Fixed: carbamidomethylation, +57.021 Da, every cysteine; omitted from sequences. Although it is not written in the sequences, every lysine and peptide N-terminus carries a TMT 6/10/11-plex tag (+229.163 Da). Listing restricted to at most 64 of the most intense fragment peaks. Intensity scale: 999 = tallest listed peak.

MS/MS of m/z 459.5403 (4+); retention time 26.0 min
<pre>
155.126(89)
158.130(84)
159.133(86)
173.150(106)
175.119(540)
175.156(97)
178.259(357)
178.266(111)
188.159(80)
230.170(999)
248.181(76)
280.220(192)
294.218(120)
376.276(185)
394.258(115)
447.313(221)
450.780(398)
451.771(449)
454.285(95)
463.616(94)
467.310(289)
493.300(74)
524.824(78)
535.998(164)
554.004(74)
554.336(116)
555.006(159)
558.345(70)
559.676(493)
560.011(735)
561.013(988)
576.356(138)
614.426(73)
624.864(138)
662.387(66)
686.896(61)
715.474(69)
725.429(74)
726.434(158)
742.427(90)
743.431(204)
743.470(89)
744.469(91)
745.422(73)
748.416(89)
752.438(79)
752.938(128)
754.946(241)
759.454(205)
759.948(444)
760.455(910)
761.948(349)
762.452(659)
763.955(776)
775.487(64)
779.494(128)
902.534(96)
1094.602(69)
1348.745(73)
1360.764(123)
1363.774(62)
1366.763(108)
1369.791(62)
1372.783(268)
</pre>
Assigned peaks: [(376.276, "y1+ +K"), (447.313, "y2+ +A"), (576.356, "y3+ +E"), (467.310, "y4++ +K"), (524.824, "y5++ +D"), (624.864, "y7++ +AE"), (294.218, "b1++ +K"), (394.258, "b3++ +AE"), (902.534, "b4+ +D"), (451.771, "b4++"), (463.616, "b6+++ +KE"), (558.345, "y3-H2O+"), (230.170, "whole tag")]
Best hit: KAEDKEAK
ID confidence: fairly confident, 90%
Modified residues: only the fixed ones
Molecular formula: C70[13C]16H147N15[15N]4O23
Precursor mass error: -0.8 ppm
Intensity explained: 21%
Bond coverage: 6 of 7
Protein match: Probable ATP-dependent RNA helicase DDX27 (Ddx27, A0A8C2M796)
Position in protein: 122-129
Precursor neutral mass: 1834.132 Da

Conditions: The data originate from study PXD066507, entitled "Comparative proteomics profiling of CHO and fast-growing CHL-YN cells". Species: Cricetulus griseus. Sample details: tmt channels: CHO-K1-IgG cells, CHL-YN-IgG cells, lung tissue (triplicates); fraction: 12. For digestion, trypsin was used. Fragmentation by HCD; spectra measured on Orbitrap Fusion Lumos.